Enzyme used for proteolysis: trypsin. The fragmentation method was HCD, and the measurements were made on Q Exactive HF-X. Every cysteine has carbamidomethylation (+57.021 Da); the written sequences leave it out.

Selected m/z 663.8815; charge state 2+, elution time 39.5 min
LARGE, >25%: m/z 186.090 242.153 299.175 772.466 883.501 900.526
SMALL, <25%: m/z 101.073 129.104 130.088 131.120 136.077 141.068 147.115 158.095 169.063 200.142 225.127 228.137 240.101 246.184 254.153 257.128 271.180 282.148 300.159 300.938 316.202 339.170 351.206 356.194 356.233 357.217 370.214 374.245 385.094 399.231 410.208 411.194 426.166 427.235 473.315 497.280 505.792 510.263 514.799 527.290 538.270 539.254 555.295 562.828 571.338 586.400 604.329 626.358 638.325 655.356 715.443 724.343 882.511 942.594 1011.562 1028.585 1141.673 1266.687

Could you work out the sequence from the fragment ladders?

Precursor at m/z 663.8815 and 2+, hence neutral mass 1325.748 Da.

y fragments, read from the C-terminus, starting with one water and one proton (19.018):
y1 147.115: +128.097 = K
y2 246.184: +99.069 = V
y3 374.245: +128.061 = Q
y4 473.315: +99.070 = V
y5 586.400: +113.085 = L/I
y6 715.443: +129.043 = E
y7 772.466: +57.023 = G
y8 900.526: +128.060 = Q
y9 1028.585: +128.059 = Q
y10 1141.673: +113.088 = L/I
Final y -> MH+: 185.08 = a gap consistent with A + N, or G + Q

b ladder, read from the N-terminal end, beginning with a proton (1.007):
b2 186.090: +185.083 = a gap consistent with A + N, or G + Q
b3 299.175: +113.085 = L/I
b4 427.235: +128.060 = Q
b5 555.295: +128.060 = Q

Sequence with mass gaps: [gap 185.083]LQQGELVQVK. Mass does not tell L from I, so L stands for either.

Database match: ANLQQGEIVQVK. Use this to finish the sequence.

185.083 = AN (calculated 185.080)
Peptide mass: 1325.730 Da (calculated).

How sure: confident
Annotated peaks: {"y1": 147.12, "y2": 246.18, "y3": 374.25, "y4": 473.32, "y5": 586.40, "y6": 715.44, "y7": 772.47, "y8": 900.53, "y9": 1028.59, "y9^2": 514.80, "y10": 1141.67, "y10^2": 571.34, "b2": 186.09, "b3": 299.18, "b4": 427.24, "b5": 555.30, "y1-H2O": 129.10, "y1-NH3": 130.09, "y3-H2O": 356.23, "y3-NH3": 357.22, "y8-H2O": 882.51, "y8-NH3": 883.50, "y9-NH3": 1011.56, "y9-H2O^2": 505.79, "y10-NH3^2": 562.83, "b2-NH3": 169.06, "b3-NH3": 282.15, "b4-NH3": 410.21, "b5-NH3": 538.27, "a2": 158.10, "a3": 271.18, "internal-NL-CO": 200.14, "internal-NL": 228.14, "internal-LQ": 242.15, "internal-QQ": 257.13, "internal-GEI": 300.16, "internal-LQQ": 370.21, "internal-GEIV": 399.23, "immonium Q": 101.07}